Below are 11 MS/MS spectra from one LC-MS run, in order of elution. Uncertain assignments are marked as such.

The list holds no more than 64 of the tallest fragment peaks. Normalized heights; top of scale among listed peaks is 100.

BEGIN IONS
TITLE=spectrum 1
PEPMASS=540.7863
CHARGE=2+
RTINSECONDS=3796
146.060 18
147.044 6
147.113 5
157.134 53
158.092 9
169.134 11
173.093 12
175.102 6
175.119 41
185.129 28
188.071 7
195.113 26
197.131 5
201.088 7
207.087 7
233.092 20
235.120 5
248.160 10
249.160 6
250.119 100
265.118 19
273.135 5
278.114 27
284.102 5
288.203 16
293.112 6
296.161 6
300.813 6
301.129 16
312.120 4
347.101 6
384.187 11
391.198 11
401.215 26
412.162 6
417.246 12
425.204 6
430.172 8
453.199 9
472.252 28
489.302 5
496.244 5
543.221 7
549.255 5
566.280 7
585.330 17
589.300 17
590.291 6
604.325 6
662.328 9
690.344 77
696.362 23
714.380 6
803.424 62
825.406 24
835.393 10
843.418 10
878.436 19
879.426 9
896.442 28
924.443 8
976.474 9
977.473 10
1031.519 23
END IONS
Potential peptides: no reliable match

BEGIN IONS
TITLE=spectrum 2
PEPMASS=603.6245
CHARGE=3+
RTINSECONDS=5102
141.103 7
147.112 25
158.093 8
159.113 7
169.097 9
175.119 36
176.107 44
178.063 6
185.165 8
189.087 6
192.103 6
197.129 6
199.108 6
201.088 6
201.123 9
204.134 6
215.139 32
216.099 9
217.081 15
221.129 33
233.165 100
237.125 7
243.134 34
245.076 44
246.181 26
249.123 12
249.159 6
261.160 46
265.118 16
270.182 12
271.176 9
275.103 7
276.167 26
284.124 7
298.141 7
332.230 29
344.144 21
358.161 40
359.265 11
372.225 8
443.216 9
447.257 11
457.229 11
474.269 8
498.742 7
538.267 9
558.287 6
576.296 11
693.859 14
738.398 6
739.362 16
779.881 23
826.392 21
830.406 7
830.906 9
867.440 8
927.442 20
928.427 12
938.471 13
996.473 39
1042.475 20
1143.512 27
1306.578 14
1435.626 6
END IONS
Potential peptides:
1. LFLEYTDTSYEDK[Carbamidomethyl]K (60%)
2. LFLEYTDTSYEDKK[Carbamidomethyl] (15%)
3. none of these (25%)
Labelled peaks (top candidate):
147.112 y1
233.165 a2
261.160 b2
332.230 y2
447.257 y3
558.287 y4-H2O
576.296 y4
739.362 y5
826.392 y6
927.442 y7
1042.475 y8
1143.512 y9
1306.578 y10
1435.626 y11

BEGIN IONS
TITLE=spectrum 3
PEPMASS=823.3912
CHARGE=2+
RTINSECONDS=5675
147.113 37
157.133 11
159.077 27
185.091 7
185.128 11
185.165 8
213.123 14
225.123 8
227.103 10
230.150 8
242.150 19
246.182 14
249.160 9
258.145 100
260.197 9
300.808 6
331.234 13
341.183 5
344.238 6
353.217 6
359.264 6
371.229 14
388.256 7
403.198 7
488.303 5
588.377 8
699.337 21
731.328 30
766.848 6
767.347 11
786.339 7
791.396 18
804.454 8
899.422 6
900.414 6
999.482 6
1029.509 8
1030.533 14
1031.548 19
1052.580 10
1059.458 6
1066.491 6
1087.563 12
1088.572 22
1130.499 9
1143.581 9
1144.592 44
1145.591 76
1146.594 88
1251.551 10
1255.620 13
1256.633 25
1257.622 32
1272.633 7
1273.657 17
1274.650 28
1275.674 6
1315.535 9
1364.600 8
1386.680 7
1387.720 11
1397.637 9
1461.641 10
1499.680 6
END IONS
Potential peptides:
1. IAPSFAVESM[Oxidation]EDALK + a sodium ion in place of a proton (+21.982 Da) (site open) (90%)
Protein match: Carbamoyl-phosphate synthase [ammonia], mitochondrial (Cps1, P07756)
Labelled peaks:
147.113 y1
157.133 a2
185.128 b2
260.197 y2
331.234 y3
731.328 y13 2+
766.848 y14 2+
767.347 y14 2+ 13C
791.396 parent-CH4SO 2+
1059.458 y9
1130.499 y10
1251.551 b12-CH4SO
1315.535 b12
1364.600 y12
1461.641 y13
1499.680 b14

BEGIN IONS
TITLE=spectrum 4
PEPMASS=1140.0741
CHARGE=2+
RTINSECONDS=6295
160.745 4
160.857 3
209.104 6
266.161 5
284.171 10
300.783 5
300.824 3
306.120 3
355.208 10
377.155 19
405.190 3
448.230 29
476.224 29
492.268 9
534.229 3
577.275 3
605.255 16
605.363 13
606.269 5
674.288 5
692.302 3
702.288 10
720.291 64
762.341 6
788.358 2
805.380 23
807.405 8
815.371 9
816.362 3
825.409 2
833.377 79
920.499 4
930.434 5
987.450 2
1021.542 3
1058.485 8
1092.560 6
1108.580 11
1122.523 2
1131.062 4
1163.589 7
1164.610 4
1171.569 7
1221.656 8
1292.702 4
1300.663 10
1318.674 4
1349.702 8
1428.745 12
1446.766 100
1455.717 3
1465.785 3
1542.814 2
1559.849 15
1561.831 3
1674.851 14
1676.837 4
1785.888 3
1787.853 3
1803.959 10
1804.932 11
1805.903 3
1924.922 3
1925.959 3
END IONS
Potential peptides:
1. AAD[Dehydrated]HVEDLPGALSTLSDLHAHK (85%)
2. none of these (15%)
Calculated mass: 2278.1342 Da
Mass error: -0.2 ppm
Bond coverage: 14 of 21
Labelled peaks:
209.104 int HA
266.161 y2-H2O
284.171 y2
306.120 int AD[Dehydrated]H
355.208 y3
377.155 b4
448.230 a5
476.224 b5
492.268 y4
577.275 b12-H2O 2+
692.302 a7
702.288 b7-H2O
720.291 b7
805.380 a8
807.405 y7
815.371 b8-H2O
833.377 b8
920.499 y8
930.434 b9
987.450 b10
1021.542 y9
1058.485 b11
1108.580 y10
1131.062 parent-H2O 2+
1171.569 b12
1221.656 y11
1292.702 y12
1349.702 y13
1428.745 y14-H2O
1446.766 y14
1542.814 y15-NH3
1559.849 y15
1785.888 y17-H2O
1787.853 b18
1924.922 b19

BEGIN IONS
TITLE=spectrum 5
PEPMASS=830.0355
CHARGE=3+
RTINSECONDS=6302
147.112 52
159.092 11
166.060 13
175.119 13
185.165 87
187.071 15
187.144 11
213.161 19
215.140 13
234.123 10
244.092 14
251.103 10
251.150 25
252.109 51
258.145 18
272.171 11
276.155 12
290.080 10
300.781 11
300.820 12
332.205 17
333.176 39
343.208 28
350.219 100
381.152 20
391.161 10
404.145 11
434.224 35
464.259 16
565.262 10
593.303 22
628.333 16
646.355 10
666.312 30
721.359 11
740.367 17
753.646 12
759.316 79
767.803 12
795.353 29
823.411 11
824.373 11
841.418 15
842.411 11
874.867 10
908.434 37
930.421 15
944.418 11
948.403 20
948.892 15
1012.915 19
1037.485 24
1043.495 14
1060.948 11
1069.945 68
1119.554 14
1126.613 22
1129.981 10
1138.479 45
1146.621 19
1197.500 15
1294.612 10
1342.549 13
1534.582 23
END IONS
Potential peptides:
1. VIHNEFTLGEEC[Carbamidomethyl]ELETMTGEK with a sodium ion in place of a proton (+21.982 Da); the site is not settled (90%)
Protein match: Fatty acid-binding protein, liver (Fabp1, P02692)
Labelled peaks:
147.112 y1
185.165 a2
187.071 int GE
187.144 int TL-CO
213.161 b2
215.140 int TL
244.092 int NE
251.150 int IH
252.109 int HN
258.145 y2-H2O
276.155 y2
290.080 int C[Carbamidomethyl]E
332.205 b3-H2O
333.176 y3
350.219 b3
381.152 int HNE
391.161 int NEF
434.224 y4
464.259 b4
565.262 y5
593.303 b5
666.312 y6
740.367 b6
759.316 y19 3+
767.803 y13 2+
795.353 y7
823.411 b7-H2O
824.373 parent-NH3 3+
841.418 b7
874.867 y15 2+
908.434 y8
948.403 y16 2+
1012.915 y17 2+
1037.485 y9
1060.948 y18-H2O 2+
1069.945 y18 2+
1138.479 y19 2+
1197.500 y10
1534.582 y13

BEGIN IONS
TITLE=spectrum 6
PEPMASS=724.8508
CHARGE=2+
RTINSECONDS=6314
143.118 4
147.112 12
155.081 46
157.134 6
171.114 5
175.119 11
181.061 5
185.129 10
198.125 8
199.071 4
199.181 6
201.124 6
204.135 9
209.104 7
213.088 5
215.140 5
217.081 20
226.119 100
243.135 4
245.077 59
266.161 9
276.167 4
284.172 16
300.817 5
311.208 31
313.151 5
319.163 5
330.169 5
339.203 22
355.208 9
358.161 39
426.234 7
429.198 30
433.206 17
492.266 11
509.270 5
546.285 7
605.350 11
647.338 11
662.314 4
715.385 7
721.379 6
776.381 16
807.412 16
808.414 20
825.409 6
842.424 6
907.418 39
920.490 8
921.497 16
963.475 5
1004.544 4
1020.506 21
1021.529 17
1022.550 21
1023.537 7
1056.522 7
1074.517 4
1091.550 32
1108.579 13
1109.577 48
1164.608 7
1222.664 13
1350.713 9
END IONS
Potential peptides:
1. DEIAIMETINN[Deamidated]GK (98%)
Calculated mass: 1447.6865 Da
Mass error: +0.4 ppm
Bond coverage: 11 of 12
Protein match: 4-trimethylaminobutyraldehyde dehydrogenase (Aldh9a1, Q9JLJ3)
Labelled peaks:
147.112 y1
204.135 y2
217.081 a2
245.077 b2
319.163 y3
330.169 a3
358.161 b3
429.198 b4
433.206 y4
546.285 y5
647.338 y6
776.381 y7
907.418 y8
1020.506 y9
1074.517 y10-NH3
1091.550 y10

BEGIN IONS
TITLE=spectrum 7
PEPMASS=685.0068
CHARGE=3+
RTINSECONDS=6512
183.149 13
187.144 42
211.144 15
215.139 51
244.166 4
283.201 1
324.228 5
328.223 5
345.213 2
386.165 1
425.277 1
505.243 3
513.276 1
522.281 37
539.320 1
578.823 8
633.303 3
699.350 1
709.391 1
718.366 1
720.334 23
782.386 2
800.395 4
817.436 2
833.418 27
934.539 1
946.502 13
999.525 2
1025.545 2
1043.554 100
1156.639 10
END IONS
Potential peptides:
1. DRFWLVVNEEGNM[Oxidation]VTAR as its M+1 isotope (40%)
2. none of these (60%)
Labelled peaks:
718.366 b5
800.395 b6-NH3
817.436 b6

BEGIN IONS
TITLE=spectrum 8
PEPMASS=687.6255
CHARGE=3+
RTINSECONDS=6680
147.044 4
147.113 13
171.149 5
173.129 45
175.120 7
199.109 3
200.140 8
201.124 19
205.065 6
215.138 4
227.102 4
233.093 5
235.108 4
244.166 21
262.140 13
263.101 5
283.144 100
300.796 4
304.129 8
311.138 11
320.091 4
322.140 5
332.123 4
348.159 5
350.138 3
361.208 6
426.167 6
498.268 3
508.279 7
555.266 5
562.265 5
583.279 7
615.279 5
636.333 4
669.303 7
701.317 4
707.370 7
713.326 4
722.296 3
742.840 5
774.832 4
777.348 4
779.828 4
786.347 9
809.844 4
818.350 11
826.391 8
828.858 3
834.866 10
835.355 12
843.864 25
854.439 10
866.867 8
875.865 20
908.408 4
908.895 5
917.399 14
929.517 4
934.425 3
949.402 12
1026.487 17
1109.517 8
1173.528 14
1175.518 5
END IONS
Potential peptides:
1. YFDSFGDLSSASAIM[Oxidation]GNPK with a potassium ion in place of a proton (+37.956 Da); the site is not settled (40%)
2. none of these (60%)
Labelled peaks:
147.113 y1
244.166 y2
283.144 a2
311.138 b2
426.167 b3
498.268 y5-CH4SO
562.265 y5
669.303 y14-CH4SO 2+
701.317 y14 2+
742.840 y15-CH4SO 2+
774.832 y15 2+
809.844 y16-NH3 2+
818.350 y16 2+
866.867 y17-H2O 2+
875.865 y17 2+
917.399 y18-CH4SO 2+
949.402 y18 2+

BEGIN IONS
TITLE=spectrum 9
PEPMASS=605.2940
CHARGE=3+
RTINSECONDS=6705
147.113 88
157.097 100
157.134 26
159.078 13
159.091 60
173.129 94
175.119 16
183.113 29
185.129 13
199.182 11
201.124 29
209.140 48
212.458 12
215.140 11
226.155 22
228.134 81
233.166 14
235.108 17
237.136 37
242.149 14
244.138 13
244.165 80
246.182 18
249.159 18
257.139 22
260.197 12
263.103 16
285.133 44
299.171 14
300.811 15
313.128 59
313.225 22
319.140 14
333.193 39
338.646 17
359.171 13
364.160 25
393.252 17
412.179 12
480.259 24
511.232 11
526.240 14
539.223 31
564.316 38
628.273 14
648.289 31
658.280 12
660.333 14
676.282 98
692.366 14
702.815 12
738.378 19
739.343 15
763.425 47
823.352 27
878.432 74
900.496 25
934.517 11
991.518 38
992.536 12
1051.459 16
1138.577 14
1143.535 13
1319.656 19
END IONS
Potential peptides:
1. [Formyl]-FHPEHFLDAQGNFVK (80%)
2. none of these (20%)
Labelled peaks:
147.113 y1
246.182 y2
285.133 a2
313.128 b2
319.140 int GNF
338.646 b5 2+
364.160 int HPE
393.252 y3
412.179 b6 2+
511.232 a4
526.240 b8 2+
539.223 b4
564.316 y5
648.289 a5
658.280 b5-H2O
676.282 b5
692.366 y6
739.343 int PEHFLD
823.352 b6
878.432 y8
991.518 y9
1051.459 b8
1138.577 y10

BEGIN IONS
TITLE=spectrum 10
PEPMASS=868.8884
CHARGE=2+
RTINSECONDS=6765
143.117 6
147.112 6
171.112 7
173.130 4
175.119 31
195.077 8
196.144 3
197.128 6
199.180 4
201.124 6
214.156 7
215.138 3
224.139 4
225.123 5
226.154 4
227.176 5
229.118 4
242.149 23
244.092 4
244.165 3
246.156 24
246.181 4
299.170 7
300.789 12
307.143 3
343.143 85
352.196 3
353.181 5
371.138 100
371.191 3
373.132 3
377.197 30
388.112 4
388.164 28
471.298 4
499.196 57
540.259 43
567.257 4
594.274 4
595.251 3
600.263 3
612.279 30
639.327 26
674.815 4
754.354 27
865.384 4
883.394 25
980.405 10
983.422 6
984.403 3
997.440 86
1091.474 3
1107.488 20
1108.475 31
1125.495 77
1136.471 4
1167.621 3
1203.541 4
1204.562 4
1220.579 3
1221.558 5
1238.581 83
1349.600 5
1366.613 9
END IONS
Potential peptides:
1. C[Carbamidomethyl]GGLQ[Ammonia-loss]LQNEDVYMAR (75%)
2. none of these (25%)
Labelled peaks:
143.117 int GL-CO
171.112 int GL
175.119 y1
197.128 int LQ[Ammonia-loss]-CO
214.156 int LQ-CO
225.123 int LQ[Ammonia-loss]
242.149 int LQ
244.092 int NE
246.156 y2
353.181 int Q[Ammonia-loss]LQ
377.197 y3
388.164 b4
499.196 b5
540.259 y4
594.274 b6-H2O
595.251 b6-NH3
612.279 b6
639.327 y5
754.354 y6
865.384 y7-H2O
883.394 y7
980.405 y8-NH3
983.422 b9
997.440 y8
1107.488 y9-H2O
1108.475 y9-NH3
1125.495 y9
1220.579 y10-H2O
1221.558 y10-NH3
1238.581 y10

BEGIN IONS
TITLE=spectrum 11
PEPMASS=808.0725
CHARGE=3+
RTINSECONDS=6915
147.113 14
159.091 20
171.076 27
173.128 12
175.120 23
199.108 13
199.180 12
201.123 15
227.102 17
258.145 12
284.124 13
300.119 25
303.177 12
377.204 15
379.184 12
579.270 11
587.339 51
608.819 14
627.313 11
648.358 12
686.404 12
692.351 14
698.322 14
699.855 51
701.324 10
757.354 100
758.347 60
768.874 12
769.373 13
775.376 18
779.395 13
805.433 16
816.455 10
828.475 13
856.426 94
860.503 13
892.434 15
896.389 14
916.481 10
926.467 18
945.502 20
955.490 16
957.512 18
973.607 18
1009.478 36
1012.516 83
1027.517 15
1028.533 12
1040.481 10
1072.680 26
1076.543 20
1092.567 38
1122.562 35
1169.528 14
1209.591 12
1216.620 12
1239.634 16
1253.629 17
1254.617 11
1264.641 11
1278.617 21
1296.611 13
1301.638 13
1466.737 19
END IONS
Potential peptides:
1. STEPC[Carbamidomethyl]AHLLISSIGVVGTAEQN[Ammonia-loss]R (25%)
2. STEPC[Carbamidomethyl]AHLLISSIGVVGTAEQ[Ammonia-loss]NR (15%)
3. none of these (60%)
Labelled peaks (top candidate):
171.076 b2-H2O
175.120 y1
258.145 int SIG
300.119 b3-H2O
579.270 int PC[Carbamidomethyl]AHL
692.351 int PC[Carbamidomethyl]AHLL
701.324 y6
758.347 y7
896.389 b8
1009.478 b9
1122.562 b10
1209.591 b11
1278.617 b12-H2O
1296.611 b12
1466.737 b14

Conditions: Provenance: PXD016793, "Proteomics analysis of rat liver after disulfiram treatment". The specimen is from Rattus norvegicus. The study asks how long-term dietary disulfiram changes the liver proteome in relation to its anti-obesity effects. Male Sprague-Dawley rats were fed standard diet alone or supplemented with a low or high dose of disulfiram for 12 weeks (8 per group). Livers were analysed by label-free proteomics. Experimental condition: strain: Sprague-Dawley; material: liver; treatment: disulfiram; dose: 100 mg/kg body weight; medium: standard diet; time: 12 weeks. The peptides result from digestion with trypsin. Measured on Q Exactive (HCD).